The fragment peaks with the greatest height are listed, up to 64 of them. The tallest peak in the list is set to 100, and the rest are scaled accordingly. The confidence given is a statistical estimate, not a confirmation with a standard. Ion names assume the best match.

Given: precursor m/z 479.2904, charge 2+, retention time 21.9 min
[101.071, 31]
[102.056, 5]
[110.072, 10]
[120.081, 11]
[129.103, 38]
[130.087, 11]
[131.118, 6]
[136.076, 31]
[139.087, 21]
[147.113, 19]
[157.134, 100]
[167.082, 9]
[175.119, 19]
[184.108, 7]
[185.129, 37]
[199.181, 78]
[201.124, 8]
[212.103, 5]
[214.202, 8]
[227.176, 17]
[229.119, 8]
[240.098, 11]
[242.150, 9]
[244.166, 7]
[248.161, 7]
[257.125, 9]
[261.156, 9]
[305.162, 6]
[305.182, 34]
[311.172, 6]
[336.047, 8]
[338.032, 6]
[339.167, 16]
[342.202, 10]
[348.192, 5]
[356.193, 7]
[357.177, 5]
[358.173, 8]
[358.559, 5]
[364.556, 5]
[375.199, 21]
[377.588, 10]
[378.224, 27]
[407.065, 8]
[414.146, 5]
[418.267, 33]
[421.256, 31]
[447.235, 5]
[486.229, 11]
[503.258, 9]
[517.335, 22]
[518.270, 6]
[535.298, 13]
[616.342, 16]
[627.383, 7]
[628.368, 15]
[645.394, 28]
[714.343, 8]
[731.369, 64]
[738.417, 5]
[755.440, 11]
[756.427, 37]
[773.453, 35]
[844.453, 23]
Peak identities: 147.113 (y1), 248.161 (y2), 305.182 (y3), 418.267 (y4), 517.335 (y5), 645.394 (y6), 773.453 (y7), 185.129 (b2), 129.103 (y1-H2O), 130.087 (y1-NH3), 201.124 (y4-NH3++), 627.383 (y6-H2O), 628.368 (y6-NH3), 755.440 (y7-H2O), 756.427 (y7-NH3), 378.224 (y7-H2O++), 157.134 (a2), 356.193 (internal-QQV), 101.071 (immonium Q)
What it could be: {"ALQQVLGTK": 0.99}
Modifications: none
Molecular formula: C42H76N12O13
Theoretical neutral mass: 956.5655 Da
Precursor mass error: +0.8 ppm
Bond coverage: 7 of 8
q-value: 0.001

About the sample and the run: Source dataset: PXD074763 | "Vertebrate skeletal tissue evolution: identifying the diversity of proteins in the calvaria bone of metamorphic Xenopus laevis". The sample derives from Xenopus laevis. Experimental condition: material: calvaria bone (frontoparietal); time: stage NF60 (metamorphic tadpole). Protease: trypsin. MS instrument: Q Exactive HF-X | fragmentation: HCD.